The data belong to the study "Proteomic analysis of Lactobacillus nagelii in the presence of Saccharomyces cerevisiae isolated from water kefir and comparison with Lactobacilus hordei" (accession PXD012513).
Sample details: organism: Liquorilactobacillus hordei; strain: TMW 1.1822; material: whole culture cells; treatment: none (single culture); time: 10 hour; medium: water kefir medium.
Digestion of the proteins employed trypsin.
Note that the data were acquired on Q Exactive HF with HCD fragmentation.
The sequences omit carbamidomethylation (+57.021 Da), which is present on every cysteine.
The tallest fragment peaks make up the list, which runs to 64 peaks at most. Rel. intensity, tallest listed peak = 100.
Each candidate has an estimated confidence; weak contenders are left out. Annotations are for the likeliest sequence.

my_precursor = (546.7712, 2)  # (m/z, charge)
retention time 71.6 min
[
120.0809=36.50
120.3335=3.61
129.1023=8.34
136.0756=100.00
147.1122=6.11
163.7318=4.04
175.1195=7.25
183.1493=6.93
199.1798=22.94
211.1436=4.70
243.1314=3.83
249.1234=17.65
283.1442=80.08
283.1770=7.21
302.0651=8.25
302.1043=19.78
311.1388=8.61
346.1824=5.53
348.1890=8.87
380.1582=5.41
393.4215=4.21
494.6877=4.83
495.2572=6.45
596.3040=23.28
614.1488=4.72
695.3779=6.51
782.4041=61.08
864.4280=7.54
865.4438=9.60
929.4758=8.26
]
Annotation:
y1 +K: 147.1122
y3 +NS: 348.1890
y4 +F: 495.2572
y5 +T: 596.3040
y6 +V: 695.3779
y7 +S: 782.4041
y8 +F: 929.4758
b2 +YF: 311.1388
y1-H2O: 129.1023
b3-H2O: 380.1582
a2: 283.1442
int. TF: 249.1234
F immonium: 120.0809
Y immonium: 136.0756
Sequence: YFSVTFNSK
ID confidence: 99%
Competing matches: none close
Modified residues: none
Molecular formula: C52H73N11O15
Calculated mass: 1091.5288 Da
Precursor mass error: -0.8 ppm
Bonds covered: 7 of 8
Taxon: Liquorilactobacillus hordei
Order not shown by the fragments: N7-S8